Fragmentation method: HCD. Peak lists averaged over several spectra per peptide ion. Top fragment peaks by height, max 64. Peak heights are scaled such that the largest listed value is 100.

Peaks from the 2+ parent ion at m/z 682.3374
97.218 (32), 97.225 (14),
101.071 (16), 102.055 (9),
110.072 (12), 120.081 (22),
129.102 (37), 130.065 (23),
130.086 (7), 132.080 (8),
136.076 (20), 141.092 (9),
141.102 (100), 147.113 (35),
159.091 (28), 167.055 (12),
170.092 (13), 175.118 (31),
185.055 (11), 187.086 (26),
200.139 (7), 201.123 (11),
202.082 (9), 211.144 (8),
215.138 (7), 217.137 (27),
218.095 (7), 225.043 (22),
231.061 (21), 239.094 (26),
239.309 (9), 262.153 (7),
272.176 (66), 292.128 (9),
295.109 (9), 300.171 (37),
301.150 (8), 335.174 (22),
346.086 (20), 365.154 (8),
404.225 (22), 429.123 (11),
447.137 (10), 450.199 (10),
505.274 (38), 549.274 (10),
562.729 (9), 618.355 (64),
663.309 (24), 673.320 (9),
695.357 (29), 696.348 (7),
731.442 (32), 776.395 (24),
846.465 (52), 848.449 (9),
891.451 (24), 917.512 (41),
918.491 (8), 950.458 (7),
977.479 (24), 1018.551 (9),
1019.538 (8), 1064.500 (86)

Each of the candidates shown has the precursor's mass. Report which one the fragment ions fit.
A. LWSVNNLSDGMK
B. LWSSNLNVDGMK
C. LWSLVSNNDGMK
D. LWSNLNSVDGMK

The peptide is LWSSNLNVDGMK (B). Tally of matched b and y ions: 6 for A, 9 for B, 6 for C and 7 for D.

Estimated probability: 0.99
Annotated peaks: 147.11 is y1, 335.17 is y3, 450.20 is y4, 549.27 is y5, 663.31 is y6, 776.40 is y7, 977.48 is y9, 1064.50 is y10, 300.17 is b2, 129.10 is y1-H2O, 130.09 is y1-NH3, 272.18 is a2, 673.32 is precursor-H2O++, 159.09 is imm W